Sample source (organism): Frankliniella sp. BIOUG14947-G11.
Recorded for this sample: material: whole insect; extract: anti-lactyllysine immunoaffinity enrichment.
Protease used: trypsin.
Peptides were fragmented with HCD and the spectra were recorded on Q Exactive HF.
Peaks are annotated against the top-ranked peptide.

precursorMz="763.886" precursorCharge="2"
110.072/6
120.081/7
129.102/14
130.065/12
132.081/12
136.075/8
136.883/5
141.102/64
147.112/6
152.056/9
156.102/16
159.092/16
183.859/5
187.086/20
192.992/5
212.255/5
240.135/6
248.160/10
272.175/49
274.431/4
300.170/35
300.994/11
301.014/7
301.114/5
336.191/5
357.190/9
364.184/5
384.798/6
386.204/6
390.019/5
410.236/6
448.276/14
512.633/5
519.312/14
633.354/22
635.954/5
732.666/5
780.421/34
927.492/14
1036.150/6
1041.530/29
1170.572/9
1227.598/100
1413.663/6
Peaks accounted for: y1 147.11, y2 248.16, y3 448.28, y4 519.31, y5 633.35, y6 780.42, y7 927.49, y8 1041.53, y9 1170.57, y10 1227.60, y11 1413.66, b2 300.17, b3 357.19, y1-H2O 129.10, a2 272.18, int(GEN) 301.11, int(NAK(lac)) 386.20, immonium F 120.08, immonium W 159.09
Sequence: LWGENFFNAK(lac)TK
Match confidence: fairly high, 90%
Also possible: -
Mods: lactylation on K10; Formula: C72H103N17O20; Backbone bonds with an ion: 11 of 11; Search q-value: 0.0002; Residues whose order the peaks leave open: none